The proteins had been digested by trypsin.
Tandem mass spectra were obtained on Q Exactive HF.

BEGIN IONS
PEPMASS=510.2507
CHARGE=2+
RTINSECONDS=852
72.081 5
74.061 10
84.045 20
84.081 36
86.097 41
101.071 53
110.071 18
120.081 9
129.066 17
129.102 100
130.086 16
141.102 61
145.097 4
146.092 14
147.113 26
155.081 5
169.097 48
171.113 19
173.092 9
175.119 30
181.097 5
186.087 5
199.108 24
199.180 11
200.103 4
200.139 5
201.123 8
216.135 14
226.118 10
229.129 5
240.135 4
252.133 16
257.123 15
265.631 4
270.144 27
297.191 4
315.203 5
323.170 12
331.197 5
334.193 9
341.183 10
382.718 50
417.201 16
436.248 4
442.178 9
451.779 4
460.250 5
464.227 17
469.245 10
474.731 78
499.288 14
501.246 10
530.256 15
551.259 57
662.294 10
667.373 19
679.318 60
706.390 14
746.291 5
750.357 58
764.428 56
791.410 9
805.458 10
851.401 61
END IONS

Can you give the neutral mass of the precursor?
Computed: 1018.487 Da. Method: (m/z − 1.00728) × 2.

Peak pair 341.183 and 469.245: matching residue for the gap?
Gap: 128.062 | Match: glutamine (Q) | Residue mass: 128.059

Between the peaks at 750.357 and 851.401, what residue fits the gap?
A gap of 101.044 fits threonine (T), residue mass 101.048.

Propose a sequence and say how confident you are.
APTAQSSMAR (firm)

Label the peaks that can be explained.
  175.12 y1+ +R
  464.23 y4+ +SMA
  551.26 y5+ +S
  679.32 y6+ +Q
  750.36 y7+ +A
  851.40 y8+ +T
  474.73 y9++ +P
  169.10 b2+ +AP
  270.14 b3+ +T
  341.18 b4+ +A
  469.25 b5+ +Q
  229.13 y2-NH3+
  662.29 y6-NH3+
  417.20 y8-H2O++
  252.13 b3-H2O+
  323.17 b4-H2O+
  141.10 a2+
  501.25 precursor-H2O++
  145.10 internal TA-CO
  155.08 internal TA-H2O
  171.11 internal PT-CO
  173.09 internal TA
  181.10 internal PT-H2O
  199.11 internal PT
  200.10 internal AQ
  74.06 T immonium
  84.05 Q-NH3 immonium
  101.07 Q immonium
Probable co-eluting peptide: AGQPPAPAPSK [z=2] - b2+ 129.07, y1+ 147.11, b3+ 257.12, y3+ 331.20, y5+ 499.29, y7+ 667.37, y8+ 764.43